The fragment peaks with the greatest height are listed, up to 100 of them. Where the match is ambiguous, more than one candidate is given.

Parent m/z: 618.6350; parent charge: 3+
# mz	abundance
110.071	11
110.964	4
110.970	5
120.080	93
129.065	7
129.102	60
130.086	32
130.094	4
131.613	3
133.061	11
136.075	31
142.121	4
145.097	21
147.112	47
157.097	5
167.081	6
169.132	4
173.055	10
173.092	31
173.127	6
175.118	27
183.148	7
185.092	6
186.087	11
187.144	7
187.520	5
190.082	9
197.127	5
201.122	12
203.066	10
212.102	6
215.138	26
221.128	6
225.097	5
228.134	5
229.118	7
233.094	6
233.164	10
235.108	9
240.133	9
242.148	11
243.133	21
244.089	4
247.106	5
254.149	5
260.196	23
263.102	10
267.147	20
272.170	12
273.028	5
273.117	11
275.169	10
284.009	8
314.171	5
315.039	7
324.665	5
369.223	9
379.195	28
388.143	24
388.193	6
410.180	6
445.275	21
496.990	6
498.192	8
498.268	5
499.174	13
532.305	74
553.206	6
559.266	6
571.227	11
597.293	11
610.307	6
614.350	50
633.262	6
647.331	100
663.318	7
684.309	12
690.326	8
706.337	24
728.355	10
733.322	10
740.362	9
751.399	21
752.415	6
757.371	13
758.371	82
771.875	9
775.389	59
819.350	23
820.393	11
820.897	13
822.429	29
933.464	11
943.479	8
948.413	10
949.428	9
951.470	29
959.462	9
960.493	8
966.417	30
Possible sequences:
#1 MEKEVSDFIQDSGQIK	99%
Molecular formula: C79H128N20O29S | Precursor mass error: -2.4 ppm | Intensity explained: 45% | Taxon: Homo sapiens | Precursor neutral mass: 1852.883 Da
Explained peaks:
y1 147.112
y2 260.196
y4 445.275
y5 532.305
y6 647.331
y7 775.389
b7 819.350
b7++ 410.180
b8 966.417
y1-H2O 129.102
y1-NH3 130.086
y7-H2O++ 379.195
b3-H2O++ 186.087
b8-H2O 948.413
a2 233.094
EV-CO internal 201.122
SD internal 203.066
EV internal 229.118
DF-CO internal 235.108
IQ internal 242.148
QD internal 244.089
DF internal 263.102
SGQ internal 273.117
QDSG internal 388.143
imm F 120.080

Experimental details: The material is from Homo sapiens. Cleavage enzyme: trypsin. The fragments were produced by HCD.